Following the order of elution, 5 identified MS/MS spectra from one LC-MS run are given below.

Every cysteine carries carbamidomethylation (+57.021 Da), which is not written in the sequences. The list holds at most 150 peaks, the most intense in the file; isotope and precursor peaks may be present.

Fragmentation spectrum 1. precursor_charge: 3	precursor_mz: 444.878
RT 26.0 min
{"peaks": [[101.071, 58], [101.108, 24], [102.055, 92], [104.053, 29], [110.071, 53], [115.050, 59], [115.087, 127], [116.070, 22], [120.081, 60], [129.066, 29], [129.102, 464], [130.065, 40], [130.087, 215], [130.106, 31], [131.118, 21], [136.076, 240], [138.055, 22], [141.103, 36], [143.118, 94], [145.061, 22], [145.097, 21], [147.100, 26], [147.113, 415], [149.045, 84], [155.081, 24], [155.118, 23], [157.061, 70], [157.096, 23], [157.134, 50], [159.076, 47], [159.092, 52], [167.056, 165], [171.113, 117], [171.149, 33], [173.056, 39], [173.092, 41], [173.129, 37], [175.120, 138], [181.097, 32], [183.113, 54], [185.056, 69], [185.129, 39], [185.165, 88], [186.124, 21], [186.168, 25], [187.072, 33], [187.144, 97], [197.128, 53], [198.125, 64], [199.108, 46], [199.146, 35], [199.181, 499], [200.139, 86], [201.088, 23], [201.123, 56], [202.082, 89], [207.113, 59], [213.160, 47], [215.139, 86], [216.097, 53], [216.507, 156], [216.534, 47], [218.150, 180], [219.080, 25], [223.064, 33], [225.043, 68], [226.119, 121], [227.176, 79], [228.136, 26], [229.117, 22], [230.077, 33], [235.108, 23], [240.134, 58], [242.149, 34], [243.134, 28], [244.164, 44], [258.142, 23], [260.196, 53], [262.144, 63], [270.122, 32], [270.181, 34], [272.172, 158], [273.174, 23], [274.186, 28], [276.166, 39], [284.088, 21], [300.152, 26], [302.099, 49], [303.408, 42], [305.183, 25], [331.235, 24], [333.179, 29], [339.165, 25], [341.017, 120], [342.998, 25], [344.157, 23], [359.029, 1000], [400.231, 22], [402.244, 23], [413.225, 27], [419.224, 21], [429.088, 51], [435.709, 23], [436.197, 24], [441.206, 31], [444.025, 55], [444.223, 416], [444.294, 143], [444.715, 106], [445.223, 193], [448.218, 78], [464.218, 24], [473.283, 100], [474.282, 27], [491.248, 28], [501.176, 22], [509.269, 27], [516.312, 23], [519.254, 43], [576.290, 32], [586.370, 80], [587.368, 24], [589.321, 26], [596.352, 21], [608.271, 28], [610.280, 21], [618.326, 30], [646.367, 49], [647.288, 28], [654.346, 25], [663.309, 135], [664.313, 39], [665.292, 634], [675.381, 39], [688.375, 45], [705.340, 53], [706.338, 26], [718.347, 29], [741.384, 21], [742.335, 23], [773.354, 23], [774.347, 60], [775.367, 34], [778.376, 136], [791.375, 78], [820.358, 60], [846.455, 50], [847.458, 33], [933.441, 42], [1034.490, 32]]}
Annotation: 175.120 y1 | 276.166 y2 | 413.225 y3 | 207.113 y3(2+) | 576.290 y4 | 705.340 y5 | 820.358 y6 | 933.441 y7 | 1034.490 y8 | 202.082 b2 | 185.056 b2-NH3 | 610.280 b6-H2O | 102.055 immonium E | 110.071 immonium H | 136.076 immonium Y | 706.338 y5 13C
Possible sequences:
* SNPTLN[Deamidated]EYHTR (90%)
Matched intensity: 10%
Cleavages seen: 9 of 10
Observed mass: 1331.612 Da

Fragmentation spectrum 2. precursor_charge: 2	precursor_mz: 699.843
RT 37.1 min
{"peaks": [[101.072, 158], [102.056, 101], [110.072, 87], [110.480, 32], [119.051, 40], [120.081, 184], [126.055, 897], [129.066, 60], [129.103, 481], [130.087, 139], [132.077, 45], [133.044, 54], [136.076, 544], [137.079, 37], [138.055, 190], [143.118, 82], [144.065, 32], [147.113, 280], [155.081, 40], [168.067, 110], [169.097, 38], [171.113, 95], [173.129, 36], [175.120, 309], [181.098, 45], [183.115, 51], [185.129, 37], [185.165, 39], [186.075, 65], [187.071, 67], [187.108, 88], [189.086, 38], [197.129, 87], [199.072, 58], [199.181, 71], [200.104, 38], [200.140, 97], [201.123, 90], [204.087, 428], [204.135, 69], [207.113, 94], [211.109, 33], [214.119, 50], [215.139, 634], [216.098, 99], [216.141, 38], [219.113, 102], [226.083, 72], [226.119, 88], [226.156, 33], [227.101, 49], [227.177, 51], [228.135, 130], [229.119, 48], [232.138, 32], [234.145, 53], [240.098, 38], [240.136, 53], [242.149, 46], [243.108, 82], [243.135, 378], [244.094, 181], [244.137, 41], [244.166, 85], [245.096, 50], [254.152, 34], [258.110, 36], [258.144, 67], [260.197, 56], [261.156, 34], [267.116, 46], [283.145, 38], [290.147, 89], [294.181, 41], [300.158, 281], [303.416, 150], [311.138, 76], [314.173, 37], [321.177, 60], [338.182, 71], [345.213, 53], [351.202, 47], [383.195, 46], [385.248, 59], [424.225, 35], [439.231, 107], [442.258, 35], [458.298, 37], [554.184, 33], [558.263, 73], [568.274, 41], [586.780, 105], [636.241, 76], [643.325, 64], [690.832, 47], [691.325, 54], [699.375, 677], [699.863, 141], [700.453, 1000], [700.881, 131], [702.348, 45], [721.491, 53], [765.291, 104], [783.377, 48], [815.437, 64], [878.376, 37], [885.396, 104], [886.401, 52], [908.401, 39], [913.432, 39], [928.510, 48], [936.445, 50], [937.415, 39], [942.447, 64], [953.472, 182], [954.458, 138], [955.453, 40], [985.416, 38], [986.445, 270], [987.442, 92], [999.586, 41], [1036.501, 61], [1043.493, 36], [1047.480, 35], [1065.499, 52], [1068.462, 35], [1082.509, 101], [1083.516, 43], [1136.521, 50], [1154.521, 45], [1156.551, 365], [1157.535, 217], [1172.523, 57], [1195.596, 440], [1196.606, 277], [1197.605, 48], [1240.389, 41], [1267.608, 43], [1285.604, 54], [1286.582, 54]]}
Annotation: 175.120 y1 | 338.182 y2 | 439.231 y3 | 568.274 y4 | 885.396 y5 | 986.445 y6 | 1156.551 y8 | 1285.604 y9 | 243.135 b2 | 300.158 b3 | 1082.509 y7-NH3 | 942.447 b7-H2O | 1043.493 b8-H2O | 215.139 a2 | 690.832 p-H2O(2+) | 691.325 p-NH3(2+) | 102.056 immonium E | 136.076 immonium Y | 137.079 immonium Y 13C | 216.141 a2 13C | 244.137 b2 13C | 886.401 y5 13C | 987.442 y6 13C | 1083.516 y7-NH3 13C
Possible sequences:
* IEGLTN[HexNAc]ETYR (90%)
Matched intensity: 25%
Cleavages seen: 9 of 9
Observed mass: 1397.671 Da

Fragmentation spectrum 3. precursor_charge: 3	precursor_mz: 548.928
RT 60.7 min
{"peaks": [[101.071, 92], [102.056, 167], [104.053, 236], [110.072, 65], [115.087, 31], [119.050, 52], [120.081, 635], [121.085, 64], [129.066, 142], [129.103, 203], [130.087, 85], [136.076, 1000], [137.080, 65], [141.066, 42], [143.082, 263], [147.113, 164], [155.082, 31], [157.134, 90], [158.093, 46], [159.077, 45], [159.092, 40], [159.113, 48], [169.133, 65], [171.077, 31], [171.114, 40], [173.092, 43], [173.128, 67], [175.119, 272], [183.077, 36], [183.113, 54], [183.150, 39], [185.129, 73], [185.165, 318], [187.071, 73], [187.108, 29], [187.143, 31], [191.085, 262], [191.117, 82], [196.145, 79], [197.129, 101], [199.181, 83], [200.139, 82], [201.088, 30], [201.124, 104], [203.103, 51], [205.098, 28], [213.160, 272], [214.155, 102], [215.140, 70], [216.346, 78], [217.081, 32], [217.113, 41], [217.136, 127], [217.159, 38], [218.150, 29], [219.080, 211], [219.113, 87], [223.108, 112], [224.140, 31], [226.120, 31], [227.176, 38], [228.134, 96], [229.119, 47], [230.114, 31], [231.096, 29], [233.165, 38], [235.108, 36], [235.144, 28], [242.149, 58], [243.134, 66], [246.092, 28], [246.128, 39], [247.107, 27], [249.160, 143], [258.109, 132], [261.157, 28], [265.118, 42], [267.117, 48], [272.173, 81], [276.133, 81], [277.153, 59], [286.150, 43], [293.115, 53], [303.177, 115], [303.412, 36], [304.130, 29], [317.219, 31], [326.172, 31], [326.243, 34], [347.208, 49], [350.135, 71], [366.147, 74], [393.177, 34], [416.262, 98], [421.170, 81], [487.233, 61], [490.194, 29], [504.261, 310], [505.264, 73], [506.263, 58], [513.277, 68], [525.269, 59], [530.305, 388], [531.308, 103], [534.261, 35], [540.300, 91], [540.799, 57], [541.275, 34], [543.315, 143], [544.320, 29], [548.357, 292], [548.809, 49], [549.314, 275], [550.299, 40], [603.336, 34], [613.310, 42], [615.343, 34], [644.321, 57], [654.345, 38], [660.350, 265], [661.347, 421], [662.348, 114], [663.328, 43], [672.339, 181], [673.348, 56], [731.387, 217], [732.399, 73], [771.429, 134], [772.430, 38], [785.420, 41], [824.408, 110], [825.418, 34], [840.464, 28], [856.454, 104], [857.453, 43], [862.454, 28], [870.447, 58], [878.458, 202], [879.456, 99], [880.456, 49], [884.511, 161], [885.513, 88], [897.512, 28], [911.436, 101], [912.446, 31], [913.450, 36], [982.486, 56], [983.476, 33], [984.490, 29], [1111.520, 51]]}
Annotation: 175.119 y1 | 303.177 y2 | 416.262 y3 | 530.305 y4 | 661.347 y5 | 824.408 y6 | 911.436 y7 | 982.486 y8 | 1111.520 y9 | 129.066 b2 | 258.109 b3 | 421.170 b4 | 534.261 b5 | 158.093 y1-NH3 | 286.150 y2-NH3 | 513.277 y4-NH3 | 644.321 y5-NH3 | 101.071 a2 | 230.114 a3 | 393.177 a4 | 506.263 a5 | 350.135 int GEY | 487.233 int MNLQ | 102.056 immonium E | 104.053 immonium M | 136.076 immonium Y | 137.080 immonium Y 13C | 531.308 y4 13C | 662.348 y5 13C | 825.418 y6 13C | 912.446 y7 13C
Possible sequences:
* AGEYIEASYMNLQR (99%)
Matched intensity: 30%
Cleavages seen: 12 of 13
Observed mass: 1643.762 Da

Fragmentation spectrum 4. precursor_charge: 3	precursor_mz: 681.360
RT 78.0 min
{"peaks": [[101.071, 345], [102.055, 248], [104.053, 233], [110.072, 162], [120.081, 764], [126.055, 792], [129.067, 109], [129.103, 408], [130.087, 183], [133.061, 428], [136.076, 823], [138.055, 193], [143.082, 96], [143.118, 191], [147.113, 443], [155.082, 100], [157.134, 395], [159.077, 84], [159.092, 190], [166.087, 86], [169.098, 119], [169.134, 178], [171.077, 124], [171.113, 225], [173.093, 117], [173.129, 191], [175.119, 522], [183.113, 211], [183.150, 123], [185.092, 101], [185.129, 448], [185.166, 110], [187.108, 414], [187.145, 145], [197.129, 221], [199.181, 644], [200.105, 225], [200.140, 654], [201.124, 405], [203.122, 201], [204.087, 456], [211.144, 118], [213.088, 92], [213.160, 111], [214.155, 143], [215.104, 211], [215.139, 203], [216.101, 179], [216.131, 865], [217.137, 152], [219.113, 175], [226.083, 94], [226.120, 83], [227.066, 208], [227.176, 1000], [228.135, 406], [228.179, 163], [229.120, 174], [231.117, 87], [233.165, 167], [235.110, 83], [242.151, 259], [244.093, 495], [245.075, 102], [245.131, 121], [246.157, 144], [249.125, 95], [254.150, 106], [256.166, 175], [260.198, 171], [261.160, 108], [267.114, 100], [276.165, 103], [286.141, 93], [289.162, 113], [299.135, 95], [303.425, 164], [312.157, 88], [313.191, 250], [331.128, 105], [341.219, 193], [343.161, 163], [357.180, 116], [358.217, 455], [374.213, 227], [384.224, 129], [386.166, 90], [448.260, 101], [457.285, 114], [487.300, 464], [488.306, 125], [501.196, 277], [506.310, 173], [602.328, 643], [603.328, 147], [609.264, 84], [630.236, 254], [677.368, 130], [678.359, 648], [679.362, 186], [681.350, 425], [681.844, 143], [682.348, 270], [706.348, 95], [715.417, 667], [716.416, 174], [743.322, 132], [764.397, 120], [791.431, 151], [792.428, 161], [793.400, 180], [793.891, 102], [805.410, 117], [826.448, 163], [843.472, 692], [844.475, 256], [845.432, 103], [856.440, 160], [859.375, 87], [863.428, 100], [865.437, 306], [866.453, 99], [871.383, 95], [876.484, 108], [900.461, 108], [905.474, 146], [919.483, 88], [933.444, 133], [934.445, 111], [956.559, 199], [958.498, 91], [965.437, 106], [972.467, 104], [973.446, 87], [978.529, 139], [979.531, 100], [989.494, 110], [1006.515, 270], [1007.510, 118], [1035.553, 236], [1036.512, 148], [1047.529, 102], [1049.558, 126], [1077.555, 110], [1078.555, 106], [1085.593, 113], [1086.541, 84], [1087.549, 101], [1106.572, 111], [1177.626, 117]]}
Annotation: 175.119 y1 | 246.157 y2 | 374.213 y3 | 487.300 y4 | 602.328 y5 | 715.417 y6 | 843.472 y7 | 956.559 y8 | 1085.593 y9 | 793.400 y14(2+) | 227.176 b2 | 358.217 b3 | 457.285 b4 | 826.448 y7-NH3 | 199.181 a2 | 299.135 int PSN | 357.180 int QLD | 386.166 int PSNS | 501.196 int PSNSD | 630.236 int PSNSDE | 101.071 immonium Q | 102.055 immonium E | 104.053 immonium M | 228.179 b2 13C | 488.306 y4 13C | 603.328 y5 13C | 716.416 y6 13C | 844.475 y7 13C
Possible sequences:
* ILMVPSNSDEIQLDIQAR (99%)
Matched intensity: 27%
Cleavages seen: 12 of 17
Observed mass: 2041.058 Da

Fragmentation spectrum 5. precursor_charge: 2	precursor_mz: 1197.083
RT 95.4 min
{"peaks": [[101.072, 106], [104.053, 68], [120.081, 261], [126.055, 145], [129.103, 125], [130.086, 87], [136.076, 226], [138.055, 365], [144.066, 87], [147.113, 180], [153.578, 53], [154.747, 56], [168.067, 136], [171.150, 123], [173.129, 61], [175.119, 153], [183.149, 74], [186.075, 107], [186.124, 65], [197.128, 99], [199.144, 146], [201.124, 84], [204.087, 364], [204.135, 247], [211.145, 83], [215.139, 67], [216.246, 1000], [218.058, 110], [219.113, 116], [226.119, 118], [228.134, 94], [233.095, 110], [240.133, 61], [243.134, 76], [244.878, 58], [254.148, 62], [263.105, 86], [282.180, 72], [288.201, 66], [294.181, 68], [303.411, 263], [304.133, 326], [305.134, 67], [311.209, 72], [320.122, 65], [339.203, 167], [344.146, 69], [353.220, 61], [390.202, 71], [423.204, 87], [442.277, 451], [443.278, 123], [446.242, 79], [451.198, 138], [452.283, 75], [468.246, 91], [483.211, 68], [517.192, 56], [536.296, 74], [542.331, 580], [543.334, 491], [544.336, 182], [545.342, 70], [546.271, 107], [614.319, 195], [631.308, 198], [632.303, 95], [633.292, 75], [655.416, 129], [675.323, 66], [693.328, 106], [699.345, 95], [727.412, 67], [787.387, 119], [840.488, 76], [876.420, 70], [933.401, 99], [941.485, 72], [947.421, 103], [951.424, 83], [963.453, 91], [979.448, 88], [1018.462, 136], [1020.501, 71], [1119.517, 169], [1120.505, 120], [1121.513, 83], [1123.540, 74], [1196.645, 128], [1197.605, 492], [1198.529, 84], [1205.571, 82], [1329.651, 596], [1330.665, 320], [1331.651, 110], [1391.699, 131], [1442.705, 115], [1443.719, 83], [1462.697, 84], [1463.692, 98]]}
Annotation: 147.113 y1 | 204.135 y2 | 468.246 y4 | 631.308 y5 | 787.387 y7 | 947.421 y8 | 1018.462 y9 | 1119.517 y10 | 1329.651 y12 | 233.095 b2 | 304.133 b3 | 451.198 b4 | 693.328 b6 | 951.424 b8 | 129.103 y1-H2O | 130.086 y1-NH3 | 186.124 y2-H2O | 963.453 y17-NH3(2+) | 546.271 b5-H2O | 675.323 b6-H2O | 933.401 b8-H2O | 423.204 a4 | 390.202 int FLE | 104.053 immonium M | 120.081 immonium F | 136.076 immonium Y | 305.134 b3 13C | 1330.665 y12 13C
Possible sequences:
* TMAFLEEELPITACGVYTYGK (99%)
Matched intensity: 30%
Cleavages seen: 14 of 20
Observed mass: 2392.151 Da

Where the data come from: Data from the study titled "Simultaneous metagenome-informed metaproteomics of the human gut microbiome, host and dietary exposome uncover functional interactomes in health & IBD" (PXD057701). The study's record names Homo sapiens and Mus musculus. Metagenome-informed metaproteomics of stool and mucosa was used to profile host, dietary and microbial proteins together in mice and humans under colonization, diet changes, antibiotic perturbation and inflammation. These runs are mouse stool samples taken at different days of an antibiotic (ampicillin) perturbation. The proteins had been digested by trypsin. Fragment ions were generated by HCD.